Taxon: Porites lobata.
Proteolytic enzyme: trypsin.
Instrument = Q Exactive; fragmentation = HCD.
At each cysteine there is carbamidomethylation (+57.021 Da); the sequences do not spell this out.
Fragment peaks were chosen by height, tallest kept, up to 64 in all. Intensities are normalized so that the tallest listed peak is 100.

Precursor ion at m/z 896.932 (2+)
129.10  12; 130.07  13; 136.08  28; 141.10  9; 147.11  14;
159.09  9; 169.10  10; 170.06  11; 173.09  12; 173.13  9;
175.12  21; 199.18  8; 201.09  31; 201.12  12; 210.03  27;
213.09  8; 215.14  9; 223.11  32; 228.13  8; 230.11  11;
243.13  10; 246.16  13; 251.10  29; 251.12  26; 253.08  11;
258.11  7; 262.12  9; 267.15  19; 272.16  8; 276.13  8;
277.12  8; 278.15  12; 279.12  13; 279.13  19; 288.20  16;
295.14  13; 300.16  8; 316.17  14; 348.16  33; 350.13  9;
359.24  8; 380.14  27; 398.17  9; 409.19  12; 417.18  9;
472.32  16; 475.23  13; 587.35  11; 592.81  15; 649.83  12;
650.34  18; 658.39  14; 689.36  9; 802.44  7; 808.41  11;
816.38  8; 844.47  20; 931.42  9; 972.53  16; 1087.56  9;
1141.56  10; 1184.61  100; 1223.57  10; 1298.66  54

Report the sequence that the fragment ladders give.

For the precursor at m/z 896.932 in charge state 2+, the neutral mass is 1791.849 Da.

The y series goes from the C-terminus, and its starting value is water plus a proton (19.018):
y1 175.12: +156.10 = R
y2 246.16: +71.04 = A
y3 359.24: +113.08 = L/I
y4 472.32: +113.08 = L/I
y5 587.35: +115.03 = D
y6 658.39: +71.04 = A
y7 844.47: +186.08 = W
y8 972.53: +128.06 = Q
y9 1087.56: +115.03 = D
y10 1184.61: +97.05 = P
y11 1298.66: +114.05 = N
Spacing between the final y ion and MH+: 494.20 = a gap, left open

b ladder, read from the N-terminal end, beginning with a proton (1.007):
b2 201.09: +200.08 = a gap that fits A + E (order open)
b3 348.16: +147.07 = F

Across the two ladders, b 348.16 to the complement of y 1298.66: 147.04 = F

Result: [200.08 Da]FFNPDQWADLLAR, incomplete where a mass is shown. Each L may be isoleucine.

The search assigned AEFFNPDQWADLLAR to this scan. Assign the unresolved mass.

200.08: AE, 200.080 by calculation
The peptide's calculated mass is 1791.858 Da.

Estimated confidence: probable, 90%
Peaks accounted for:
159.09 imm W
173.09 a2
175.12 y1
201.09 b2
246.16 y2
300.16 internal ADL
348.16 b3
359.24 y3
409.19 internal FFN
472.32 y4
587.35 y5
592.81 y10²⁺
649.83 y11²⁺
650.34 y11²⁺ 13C
658.39 y6
844.47 y7
972.53 y8
1087.56 y9
1184.61 y10
1298.66 y11